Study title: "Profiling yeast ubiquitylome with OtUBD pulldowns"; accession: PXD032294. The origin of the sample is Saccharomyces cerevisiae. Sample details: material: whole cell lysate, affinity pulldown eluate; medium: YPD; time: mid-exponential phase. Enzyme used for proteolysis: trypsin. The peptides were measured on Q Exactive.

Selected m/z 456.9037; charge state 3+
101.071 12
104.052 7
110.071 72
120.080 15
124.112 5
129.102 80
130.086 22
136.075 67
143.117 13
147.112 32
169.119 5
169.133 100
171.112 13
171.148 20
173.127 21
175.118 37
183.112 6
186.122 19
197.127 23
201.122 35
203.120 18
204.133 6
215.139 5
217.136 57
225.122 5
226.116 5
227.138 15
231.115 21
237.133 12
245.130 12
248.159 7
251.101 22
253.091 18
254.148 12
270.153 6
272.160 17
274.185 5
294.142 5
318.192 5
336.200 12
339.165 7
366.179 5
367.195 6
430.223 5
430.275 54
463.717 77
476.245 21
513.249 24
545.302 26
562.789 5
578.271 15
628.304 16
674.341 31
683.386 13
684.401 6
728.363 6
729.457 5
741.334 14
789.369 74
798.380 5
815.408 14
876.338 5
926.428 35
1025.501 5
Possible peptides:
  LMVVHDEN[Deamidated]GVVR, probability 0.99
Modifications: deamidation on N8 | Formula: C58H97N17O19S | Theoretical neutral mass: 1367.6867 Da | Explained intensity: 46% | Backbone bonds with an ion: 10 of 11 | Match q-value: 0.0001 | Protein: Iron transporter SMF3 (SMF3, Q12078) | Protein positions: 401-412 | Precursor neutral mass: 1367.689 Da
Fragment matches: 104.052 is imm. M, 110.071 is imm. H, 175.118 is y1, 203.120 is int(MV-CO), 217.136 is a2, 231.115 is int(MV), 237.133 is int(VH), 245.130 is b2, 253.091 is int(HD), 274.185 is y2, 336.200 is int(VVH), 430.275 is y4, 463.717 is y8²⁺, 513.249 is y9²⁺, 545.302 is y5, 562.789 is y10²⁺, 628.304 is y11²⁺, 674.341 is y6, 789.369 is y7, 926.428 is y8, 1025.501 is y9